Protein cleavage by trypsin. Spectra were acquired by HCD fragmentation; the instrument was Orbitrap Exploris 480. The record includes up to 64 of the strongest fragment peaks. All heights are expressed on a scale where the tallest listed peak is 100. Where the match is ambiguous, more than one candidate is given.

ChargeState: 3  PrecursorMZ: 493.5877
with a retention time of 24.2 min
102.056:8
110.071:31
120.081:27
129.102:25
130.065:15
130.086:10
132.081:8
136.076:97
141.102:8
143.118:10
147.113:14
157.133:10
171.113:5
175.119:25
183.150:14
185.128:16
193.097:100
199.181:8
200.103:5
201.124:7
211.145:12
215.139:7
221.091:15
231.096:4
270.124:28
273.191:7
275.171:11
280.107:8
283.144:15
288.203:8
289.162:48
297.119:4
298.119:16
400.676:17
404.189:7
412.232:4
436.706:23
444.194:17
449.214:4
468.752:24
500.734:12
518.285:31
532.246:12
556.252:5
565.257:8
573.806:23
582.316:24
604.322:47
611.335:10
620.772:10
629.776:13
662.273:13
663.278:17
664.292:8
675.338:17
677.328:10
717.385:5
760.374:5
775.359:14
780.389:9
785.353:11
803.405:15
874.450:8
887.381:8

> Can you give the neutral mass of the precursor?
The neutral mass is 1477.741 Da, from (m/z − 1.00728) × 3.

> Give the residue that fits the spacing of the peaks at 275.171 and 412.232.
The residue mass of histidine (H) is 137.059, which matches the gap of 137.061.

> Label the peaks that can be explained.
147.113: y1 +K; 275.171: y3 +GA; 412.232: y4 +H; 780.389: y8; 468.752: y9++ +R; 518.285: y10++ +V; 582.316: y11++ +Q; 444.194: b3 +EWQ; 129.102: y1-H2O; 130.086: y1-NH3; 201.124: y2-NH3; 573.806: y11-NH3++; 298.119: b2-H2O; 102.056: a1; 110.071: immonium H

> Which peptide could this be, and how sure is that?
  EWQVRPGDVHGAK	99%

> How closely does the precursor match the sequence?
The computed m/z is 493.5881; the error is therefore -0.9 ppm.

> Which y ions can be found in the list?
y1, y3, y4, y8, y9, y10 and y11.

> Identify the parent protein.
Ribonuclease R (rnr, A1B5Z3), residues 172 to 184.

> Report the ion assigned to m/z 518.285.
The m/z 518.285 peak is y10++, meaning the last 10 residues (VRPGDVHGAK), charge 2+.